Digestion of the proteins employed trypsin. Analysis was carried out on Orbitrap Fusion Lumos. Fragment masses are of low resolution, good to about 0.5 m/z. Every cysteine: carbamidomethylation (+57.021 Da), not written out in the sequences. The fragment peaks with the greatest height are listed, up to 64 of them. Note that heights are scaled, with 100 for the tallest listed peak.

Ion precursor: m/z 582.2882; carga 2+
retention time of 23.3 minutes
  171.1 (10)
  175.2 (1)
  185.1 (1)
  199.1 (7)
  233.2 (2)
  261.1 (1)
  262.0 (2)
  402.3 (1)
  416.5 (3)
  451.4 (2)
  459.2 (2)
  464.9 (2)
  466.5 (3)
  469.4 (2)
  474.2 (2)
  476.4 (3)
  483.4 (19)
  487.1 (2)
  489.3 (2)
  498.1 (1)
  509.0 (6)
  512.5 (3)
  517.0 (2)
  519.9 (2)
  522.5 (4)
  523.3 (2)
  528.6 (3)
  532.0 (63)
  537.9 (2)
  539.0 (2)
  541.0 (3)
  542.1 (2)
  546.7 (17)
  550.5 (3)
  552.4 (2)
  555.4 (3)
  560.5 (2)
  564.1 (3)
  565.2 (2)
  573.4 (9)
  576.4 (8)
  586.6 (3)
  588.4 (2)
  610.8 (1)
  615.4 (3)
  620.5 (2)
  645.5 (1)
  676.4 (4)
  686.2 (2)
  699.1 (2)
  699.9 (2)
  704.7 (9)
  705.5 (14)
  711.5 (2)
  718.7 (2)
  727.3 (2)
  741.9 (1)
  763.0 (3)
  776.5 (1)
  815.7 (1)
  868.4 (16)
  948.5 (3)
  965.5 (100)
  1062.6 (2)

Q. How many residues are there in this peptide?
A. A total of 10 residues.

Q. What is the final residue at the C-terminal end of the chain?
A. Arginine, symbol R.

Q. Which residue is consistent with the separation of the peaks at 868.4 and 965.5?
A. Peak-to-peak difference 97.1; matches proline (P), residue mass 97.1.

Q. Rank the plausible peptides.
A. TPPYESSQVR
Confidence: confident, 99%

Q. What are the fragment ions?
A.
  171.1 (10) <a2>
  175.2 (1) <?>
  185.1 (1) <?>
  199.1 (7) <b2>
  233.2 (2) <?>
  261.1 (1) <?>
  262.0 (2) <?>
  402.3 (1) <y3>
  416.5 (3) <?>
  451.4 (2) <?>
  459.2 (2) <?>
  464.9 (2) <?>
  466.5 (3) <?>
  469.4 (2) <?>
  474.2 (2) <?>
  476.4 (3) <?>
  483.4 (19) <y8^2>
  487.1 (2) <?>
  489.3 (2) <y4>
  498.1 (1) <?>
  509.0 (6) <?>
  512.5 (3) <?>
  517.0 (2) <?>
  519.9 (2) <?>
  522.5 (4) <?>
  523.3 (2) <?>
  528.6 (3) <?>
  532.0 (63) <y9^2>
  537.9 (2) <?>
  539.0 (2) <?>
  541.0 (3) <?>
  542.1 (2) <?>
  546.7 (17) <?>
  550.5 (3) <?>
  552.4 (2) <?>
  555.4 (3) <?>
  560.5 (2) <?>
  564.1 (3) <?>
  565.2 (2) <?>
  573.4 (9) <precursor-H2O^2>
  576.4 (8) <y5>
  586.6 (3) <?>
  588.4 (2) <b5>
  610.8 (1) <?>
  615.4 (3) <?>
  620.5 (2) <?>
  645.5 (1) <?>
  676.4 (4) <?>
  686.2 (2) <?>
  699.1 (2) <?>
  699.9 (2) <?>
  704.7 (9) <?>
  705.5 (14) <y6>
  711.5 (2) <?>
  718.7 (2) <?>
  727.3 (2) <?>
  741.9 (1) <?>
  763.0 (3) <?>
  776.5 (1) <?>
  815.7 (1) <?>
  868.4 (16) <y7>
  948.5 (3) <y8-NH3>
  965.5 (100) <y8>
  1062.6 (2) <?>